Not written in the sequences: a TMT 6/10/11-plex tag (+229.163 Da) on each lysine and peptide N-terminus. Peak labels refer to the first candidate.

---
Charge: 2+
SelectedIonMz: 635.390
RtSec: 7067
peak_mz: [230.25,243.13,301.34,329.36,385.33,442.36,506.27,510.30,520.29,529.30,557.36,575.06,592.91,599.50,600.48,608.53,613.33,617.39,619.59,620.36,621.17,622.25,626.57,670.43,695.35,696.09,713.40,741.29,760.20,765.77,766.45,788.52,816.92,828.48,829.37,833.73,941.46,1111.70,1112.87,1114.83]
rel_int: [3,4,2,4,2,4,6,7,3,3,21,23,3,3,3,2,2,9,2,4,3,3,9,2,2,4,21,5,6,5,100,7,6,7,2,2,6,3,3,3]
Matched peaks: a1 (301.34) | b1 (329.36) | b3 (557.36) | precursor-H2O++ (626.57) | b4 (670.43) | y7-H2O (695.35) | y7 (713.40) | y9 (941.46)
Candidates, best first:
1) VLDLASPIGR (0.99)
PTMs: only the fixed ones
Elemental formula: C54[13C]4H101N14[15N]O16
Backbone bonds with an ion: 3 of 9
Order not fixed by the main ion series: L2-D3, A5-R10

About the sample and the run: Cleavage enzyme: trypsin. Note that the data were acquired on Orbitrap Fusion Lumos with CID fragmentation. Fragment masses are of low resolution, good to about 0.5 m/z.